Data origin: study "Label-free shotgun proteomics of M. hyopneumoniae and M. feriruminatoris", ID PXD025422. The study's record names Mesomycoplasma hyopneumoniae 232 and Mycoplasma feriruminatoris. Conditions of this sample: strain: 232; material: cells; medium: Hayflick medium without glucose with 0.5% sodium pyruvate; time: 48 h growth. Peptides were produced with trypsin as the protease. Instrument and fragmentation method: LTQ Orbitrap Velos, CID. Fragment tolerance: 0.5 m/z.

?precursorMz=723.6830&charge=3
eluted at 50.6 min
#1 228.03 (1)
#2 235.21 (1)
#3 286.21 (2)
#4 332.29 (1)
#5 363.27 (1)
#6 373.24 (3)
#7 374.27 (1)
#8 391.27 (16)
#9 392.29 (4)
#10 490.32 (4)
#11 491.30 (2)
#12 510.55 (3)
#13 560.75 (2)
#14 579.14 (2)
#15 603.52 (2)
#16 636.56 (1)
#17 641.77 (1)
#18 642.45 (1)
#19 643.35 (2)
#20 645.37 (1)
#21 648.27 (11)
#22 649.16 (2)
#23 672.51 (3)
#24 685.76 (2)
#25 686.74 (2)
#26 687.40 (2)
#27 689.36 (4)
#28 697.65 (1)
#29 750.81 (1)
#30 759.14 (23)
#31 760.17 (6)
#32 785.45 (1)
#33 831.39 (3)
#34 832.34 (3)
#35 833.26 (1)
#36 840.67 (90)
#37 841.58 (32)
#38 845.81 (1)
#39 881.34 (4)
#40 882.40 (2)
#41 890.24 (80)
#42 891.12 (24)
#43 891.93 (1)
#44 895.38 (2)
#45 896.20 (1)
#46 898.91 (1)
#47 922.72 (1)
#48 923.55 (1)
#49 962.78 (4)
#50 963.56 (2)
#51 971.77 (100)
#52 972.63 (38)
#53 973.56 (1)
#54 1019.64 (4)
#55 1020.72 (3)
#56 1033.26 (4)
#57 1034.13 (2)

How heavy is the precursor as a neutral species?
2168.027 Da = 3 × (m/z − 1.00728).

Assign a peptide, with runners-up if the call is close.
NLYVYSGSEHPHLGQNPEK [very high]

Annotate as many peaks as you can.
* 971.77 = y17 2+
* 840.67 = y15 2+
* 890.24 = y16 2+
* 759.14 = y14 2+
* 391.27 = b3
* 648.27 = y17 3+
* 392.29 = b3 M+1
* 1019.64 = y9
* 490.32 = b4
* 672.51 = y6
* 510.55 = y9 2+
* 579.14 = y10 2+
* 685.76 = y18 3+

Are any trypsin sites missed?
The peptide contains none.

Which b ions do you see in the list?
b3 and b4.

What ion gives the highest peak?
Peak m/z 971.77 -> y17 2+: the last 17 residues (YVYSGSEHPHLGQNPEK), charge 2+.